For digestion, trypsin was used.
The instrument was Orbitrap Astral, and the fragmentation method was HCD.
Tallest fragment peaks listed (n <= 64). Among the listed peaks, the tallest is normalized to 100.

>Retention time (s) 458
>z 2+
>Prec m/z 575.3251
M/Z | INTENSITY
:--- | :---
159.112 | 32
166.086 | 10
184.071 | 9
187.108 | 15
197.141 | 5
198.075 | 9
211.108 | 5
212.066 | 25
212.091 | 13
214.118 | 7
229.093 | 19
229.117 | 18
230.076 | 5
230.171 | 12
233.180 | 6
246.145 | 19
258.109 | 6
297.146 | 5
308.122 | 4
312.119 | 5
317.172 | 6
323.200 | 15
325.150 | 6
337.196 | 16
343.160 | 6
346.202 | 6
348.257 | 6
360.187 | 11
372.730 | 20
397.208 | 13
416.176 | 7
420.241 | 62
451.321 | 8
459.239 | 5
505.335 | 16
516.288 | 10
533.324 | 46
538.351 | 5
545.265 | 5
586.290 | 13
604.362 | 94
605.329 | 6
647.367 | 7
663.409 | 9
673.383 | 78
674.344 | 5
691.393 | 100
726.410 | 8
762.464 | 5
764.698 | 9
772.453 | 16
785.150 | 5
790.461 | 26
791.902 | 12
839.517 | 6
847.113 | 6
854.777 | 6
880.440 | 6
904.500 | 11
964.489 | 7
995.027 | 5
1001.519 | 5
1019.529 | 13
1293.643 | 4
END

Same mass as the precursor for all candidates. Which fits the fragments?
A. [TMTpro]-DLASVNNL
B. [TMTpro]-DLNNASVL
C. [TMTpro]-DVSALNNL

Answer: A ([TMTpro]-DLASVNNL). b and y ions matched: 8 for A, 3 for B and 5 for C.

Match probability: 99%
Fragment assignments:
internal SV-CO	159.11
internal SV	187.11
internal VN	214.12
internal NN	229.09
y2-NH3	229.12
y2	246.15
y3-NH3	343.16
y3	360.19
b1	420.24
b2	533.32
b3	604.36
b4-H2O	673.38
b4	691.39
a5	762.46
b5-H2O	772.45
b5	790.46
b6	904.50
b7-NH3	1001.52